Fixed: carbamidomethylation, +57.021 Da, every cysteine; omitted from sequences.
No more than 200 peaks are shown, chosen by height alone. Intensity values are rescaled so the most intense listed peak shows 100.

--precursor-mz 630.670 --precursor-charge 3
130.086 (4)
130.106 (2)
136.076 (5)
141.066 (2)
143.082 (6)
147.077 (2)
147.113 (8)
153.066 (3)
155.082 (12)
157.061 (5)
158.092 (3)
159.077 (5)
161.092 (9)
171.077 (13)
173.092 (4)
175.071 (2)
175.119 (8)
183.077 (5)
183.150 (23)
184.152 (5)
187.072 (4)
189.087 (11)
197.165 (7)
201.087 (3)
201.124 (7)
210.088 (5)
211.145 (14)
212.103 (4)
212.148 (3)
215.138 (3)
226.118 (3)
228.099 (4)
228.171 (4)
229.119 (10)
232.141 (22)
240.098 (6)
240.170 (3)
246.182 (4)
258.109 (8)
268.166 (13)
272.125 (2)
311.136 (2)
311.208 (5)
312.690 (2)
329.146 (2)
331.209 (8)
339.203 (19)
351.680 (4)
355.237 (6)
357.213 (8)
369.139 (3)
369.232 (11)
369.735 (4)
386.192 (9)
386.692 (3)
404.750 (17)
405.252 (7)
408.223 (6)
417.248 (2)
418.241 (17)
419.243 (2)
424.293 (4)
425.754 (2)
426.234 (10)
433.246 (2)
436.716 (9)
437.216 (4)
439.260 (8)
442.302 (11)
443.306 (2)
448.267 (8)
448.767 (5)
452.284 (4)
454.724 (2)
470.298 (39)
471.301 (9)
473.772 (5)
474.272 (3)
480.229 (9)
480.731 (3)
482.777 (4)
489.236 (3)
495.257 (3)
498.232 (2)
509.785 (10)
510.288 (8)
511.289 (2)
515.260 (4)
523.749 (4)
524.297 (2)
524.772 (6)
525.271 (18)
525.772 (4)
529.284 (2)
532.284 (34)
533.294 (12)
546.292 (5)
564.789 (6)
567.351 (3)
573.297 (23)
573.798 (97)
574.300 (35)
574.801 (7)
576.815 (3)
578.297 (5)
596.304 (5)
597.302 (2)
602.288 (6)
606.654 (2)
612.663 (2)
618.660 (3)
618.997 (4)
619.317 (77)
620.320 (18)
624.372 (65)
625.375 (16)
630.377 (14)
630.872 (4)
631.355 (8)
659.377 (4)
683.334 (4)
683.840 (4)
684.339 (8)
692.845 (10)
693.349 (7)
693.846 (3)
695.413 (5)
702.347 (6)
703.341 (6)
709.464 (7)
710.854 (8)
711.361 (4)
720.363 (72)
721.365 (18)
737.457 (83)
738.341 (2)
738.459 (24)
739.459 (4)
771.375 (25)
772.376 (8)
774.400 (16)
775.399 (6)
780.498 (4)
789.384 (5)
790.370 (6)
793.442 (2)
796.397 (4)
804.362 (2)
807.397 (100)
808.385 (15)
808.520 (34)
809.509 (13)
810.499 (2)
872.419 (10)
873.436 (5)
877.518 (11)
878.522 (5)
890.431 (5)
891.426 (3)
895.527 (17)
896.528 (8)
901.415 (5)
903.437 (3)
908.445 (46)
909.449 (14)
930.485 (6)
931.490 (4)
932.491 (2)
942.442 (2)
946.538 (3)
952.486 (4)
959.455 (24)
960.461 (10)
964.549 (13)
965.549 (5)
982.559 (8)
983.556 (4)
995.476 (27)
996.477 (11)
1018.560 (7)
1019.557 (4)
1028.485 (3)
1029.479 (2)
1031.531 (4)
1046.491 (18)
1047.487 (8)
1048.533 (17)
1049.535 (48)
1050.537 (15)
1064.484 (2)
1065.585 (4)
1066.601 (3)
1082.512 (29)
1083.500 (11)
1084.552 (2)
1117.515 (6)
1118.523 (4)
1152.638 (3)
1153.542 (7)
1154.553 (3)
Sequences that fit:
1) KVEIPGLASSTSTSNSVGR (confidence 0.99)
PTMs: none; Calculated monoisotopic mass: 1888.9854 Da; Bonds covered: 17 of 18
Fragment assignments: [(175.12, "y1"), (232.14, "y2"), (331.21, "y3"), (418.24, "y4"), (532.28, "y5"), (619.32, "y6"), (720.36, "y7"), (807.40, "y8"), (908.45, "y9"), (454.72, "y9^2"), (995.48, "y10"), (1082.51, "y11"), (1153.54, "y12"), (710.85, "y15^2"), (228.17, "b2"), (357.21, "b3"), (470.30, "b4"), (567.35, "b5"), (624.37, "b6"), (312.69, "b6^2"), (737.46, "b7"), (369.23, "b7^2"), (404.75, "b8^2"), (895.53, "b9"), (448.27, "b9^2"), (982.56, "b10"), (158.09, "y1-NH3"), (515.26, "y5-NH3"), (602.29, "y6-NH3"), (702.35, "y7-H2O"), (703.34, "y7-NH3"), (351.68, "y7-H2O^2"), (789.38, "y8-H2O"), (790.37, "y8-NH3"), (890.43, "y9-H2O"), (489.24, "y10-H2O^2"), (211.15, "b2-NH3"), (339.20, "b3-H2O"), (452.28, "b4-H2O"), (877.52, "b9-H2O"), (439.26, "b9-H2O^2"), (964.55, "b10-H2O"), (482.78, "b10-H2O^2"), (1152.64, "b12-H2O"), (576.82, "b12-H2O^2"), (442.30, "a4"), (709.46, "a7"), (141.07, "internal AS-H2O"), (147.08, "internal SS-CO"), (155.08, "internal PG"), (157.06, "internal SS-H2O"), (159.08, "internal AS"), (161.09, "internal ST-CO"), (171.08, "internal ST-H2O"), (175.07, "internal SS"), (189.09, "internal ST"), (201.12, "internal VE-CO"), (229.12, "internal VE"), (268.17, "internal IPG"), (426.23, "internal PGLAS"), (212.15, "b2-NH3 isotope"), (369.74, "b7^2 isotope"), (405.25, "b8^2 isotope"), (419.24, "y4 isotope"), (443.31, "a4 isotope"), (448.77, "b9^2 isotope"), (471.30, "b4 isotope"), (533.29, "y5 isotope"), (620.32, "y6 isotope"), (625.38, "b6 isotope"), (711.36, "y15^2 isotope"), (721.37, "y7 isotope"), (738.46, "b7 isotope"), (739.46, "b7 2nd isotope"), (878.52, "b9-H2O isotope"), (891.43, "y9-H2O isotope"), (896.53, "b9 isotope"), (909.45, "y9 isotope"), (965.55, "b10-H2O isotope"), (983.56, "b10 isotope"), (996.48, "y10 isotope"), (1083.50, "y11 isotope"), (1154.55, "y12 isotope")]

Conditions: The origin of the sample is Photorhabdus laumondii. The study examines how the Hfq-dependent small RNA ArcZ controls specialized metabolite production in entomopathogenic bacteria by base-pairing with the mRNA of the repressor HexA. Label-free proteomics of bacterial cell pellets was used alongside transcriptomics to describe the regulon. Digestion: trypsin. Run on Q Exactive.